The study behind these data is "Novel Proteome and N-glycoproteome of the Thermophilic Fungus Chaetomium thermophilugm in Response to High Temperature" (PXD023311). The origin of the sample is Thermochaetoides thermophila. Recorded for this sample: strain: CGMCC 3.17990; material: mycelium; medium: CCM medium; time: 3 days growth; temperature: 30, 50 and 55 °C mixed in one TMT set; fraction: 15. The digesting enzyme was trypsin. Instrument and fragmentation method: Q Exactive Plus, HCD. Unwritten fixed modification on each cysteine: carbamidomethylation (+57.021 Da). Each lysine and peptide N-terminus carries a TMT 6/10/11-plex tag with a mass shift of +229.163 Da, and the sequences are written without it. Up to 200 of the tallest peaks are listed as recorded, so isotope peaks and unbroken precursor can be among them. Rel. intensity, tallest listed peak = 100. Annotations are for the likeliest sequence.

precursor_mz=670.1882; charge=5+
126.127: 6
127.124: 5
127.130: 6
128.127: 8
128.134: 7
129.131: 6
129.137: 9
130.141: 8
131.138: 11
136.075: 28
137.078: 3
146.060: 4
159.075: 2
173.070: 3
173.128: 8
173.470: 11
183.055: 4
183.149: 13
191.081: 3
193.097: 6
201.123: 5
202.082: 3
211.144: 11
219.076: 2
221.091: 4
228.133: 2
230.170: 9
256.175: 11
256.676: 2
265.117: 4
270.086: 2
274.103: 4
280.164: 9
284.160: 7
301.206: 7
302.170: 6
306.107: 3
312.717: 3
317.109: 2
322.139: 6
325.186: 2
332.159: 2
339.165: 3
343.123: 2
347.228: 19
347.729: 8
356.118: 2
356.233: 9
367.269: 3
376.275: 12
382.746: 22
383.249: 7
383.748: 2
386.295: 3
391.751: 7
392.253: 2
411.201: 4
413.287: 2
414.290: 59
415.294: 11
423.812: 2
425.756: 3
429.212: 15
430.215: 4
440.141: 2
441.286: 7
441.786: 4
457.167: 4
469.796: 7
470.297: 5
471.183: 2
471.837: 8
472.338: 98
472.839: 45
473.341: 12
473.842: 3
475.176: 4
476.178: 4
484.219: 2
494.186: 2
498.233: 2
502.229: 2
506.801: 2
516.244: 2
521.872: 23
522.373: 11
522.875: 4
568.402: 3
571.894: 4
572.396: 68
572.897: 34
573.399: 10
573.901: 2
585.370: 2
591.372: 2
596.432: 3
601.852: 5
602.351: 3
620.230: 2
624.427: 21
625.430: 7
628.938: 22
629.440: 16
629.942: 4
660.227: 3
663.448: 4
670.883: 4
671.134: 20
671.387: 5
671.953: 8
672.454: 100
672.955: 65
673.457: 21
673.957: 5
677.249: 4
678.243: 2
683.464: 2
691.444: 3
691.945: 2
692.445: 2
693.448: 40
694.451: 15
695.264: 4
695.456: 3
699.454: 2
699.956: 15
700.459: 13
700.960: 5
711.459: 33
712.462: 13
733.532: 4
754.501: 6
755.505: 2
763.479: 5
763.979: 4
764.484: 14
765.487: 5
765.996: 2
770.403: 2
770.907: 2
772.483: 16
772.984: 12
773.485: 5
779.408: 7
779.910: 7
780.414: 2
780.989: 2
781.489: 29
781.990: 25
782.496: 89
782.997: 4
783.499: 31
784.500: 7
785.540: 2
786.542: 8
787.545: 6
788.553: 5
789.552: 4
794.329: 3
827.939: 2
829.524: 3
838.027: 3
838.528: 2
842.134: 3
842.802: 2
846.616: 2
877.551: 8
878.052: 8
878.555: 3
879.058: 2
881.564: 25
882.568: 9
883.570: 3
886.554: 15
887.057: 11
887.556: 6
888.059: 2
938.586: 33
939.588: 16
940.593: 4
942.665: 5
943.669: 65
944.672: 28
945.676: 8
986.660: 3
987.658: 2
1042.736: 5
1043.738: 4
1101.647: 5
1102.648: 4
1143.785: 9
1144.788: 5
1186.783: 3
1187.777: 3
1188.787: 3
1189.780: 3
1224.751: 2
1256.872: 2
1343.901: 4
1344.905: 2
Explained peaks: tag reporter (126.127); tag reporter (127.124); tag reporter (127.130); tag reporter (128.127); tag reporter (128.134); tag reporter (129.131); tag reporter (129.137); tag reporter (130.141); tag reporter (131.138); imm Y (136.075); imm Y M+1 (137.078); internal SA (159.075); internal LS-CO (173.128); internal IP-CO (183.149); internal GY-CO (193.097); internal LS (201.123); internal SN (202.082); internal IP (211.144); internal GY (221.091); internal AVG (228.133); tag ion (230.170); internal YT (265.117); internal TGD (274.103); internal SIT-H2O (284.160); b1 (301.206); internal SIT (302.170); internal W(+31.99)S (306.107); internal DSN (317.109); internal GYT (322.139); internal NPL (325.186); internal LW(+31.99) (332.159); y2++ (367.269); y1 (376.275); a2 (386.295); b2 (414.290); b2 M+1 (415.294); y3++ (423.812); internal PLW(+31.99) (429.212); internal PLW(+31.99) M+1 (430.215); y4++ (472.338); y4++ M+1 (472.839); y4++ M+2 (473.341); y4++ M+3 (473.842); internal PLW(+31.99)S (516.244); y5++ (521.872); y5++ M+1 (522.373); y5++ M+2 (522.875); internal PLK (568.402); y6++ (572.396); y6++ M+1 (572.897); y6++ M+2 (573.399); y6++ M+3 (573.901); y11+++ (591.372); a4 (596.432); b4 (624.427); b4 M+1 (625.430); y7++ (628.938); y7++ M+1 (629.440); y7++ M+2 (629.942); y8-H2O++ (663.448); y8++ (672.454); y8++ M+1 (672.955); y8++ M+2 (673.457); y8++ M+3 (673.957); a5 (683.464); b5-H2O (693.448); b5-H2O M+1 (694.451); b5-H2O M+2 (695.456); b5 (711.459); b5 M+1 (712.462); y2 (733.532); a6 (754.501); a6 M+1 (755.505); b6-H2O (764.484); b6-H2O M+1 (765.487); y9-H2O++ (772.483); y9-H2O++ M+1 (772.984); y9-H2O++ M+2 (773.485); y9++ (781.489); y9++ M+1 (781.990); b6 (782.496); b6 M+1 (783.499); b6 M+2 (784.500); y10-NH3++ (829.524); y10++ (838.027); y10++ M+1 (838.528); y3 (846.616); y11-H2O++ (877.551); y11-H2O++ M+1 (878.052); y11-H2O++ M+2 (878.555); y11-H2O++ M+3 (879.058); b7 (881.564); b7 M+1 (882.568); b7 M+2 (883.570); y11++ (886.554); y11++ M+1 (887.057); y11++ M+2 (887.556); y11++ M+3 (888.059); b8 (938.586); b8 M+1 (939.588); b8 M+2 (940.593); y4 (943.669); y4 M+1 (944.672); y4 M+2 (945.676); y5 (1042.736); y5 M+1 (1043.738); b9 (1101.647); b9 M+1 (1102.648); y6 (1143.785); y6 M+1 (1144.788); y7 (1256.872); y8 (1343.901); y8 M+1 (1344.905)
Proposed peptide: AIPLSAVGYTGDSNPLW(+31.99)SITVPLKK
Assignment confidence: good
Mods: dioxidation on W17; Elemental formula: C146[13C]12H255N32[15N]3O43; Precursor error: -3.3 ppm; Share of listed intensity explained: 79%; Backbone bonds with an ion: 19 of 24; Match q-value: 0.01; Source protein: Glucoamylase (CTHT_0002240, G0RZA2); Protein positions: 598-622; Taxon: Chaetomium thermophilum; Observed mass: 3345.905 Da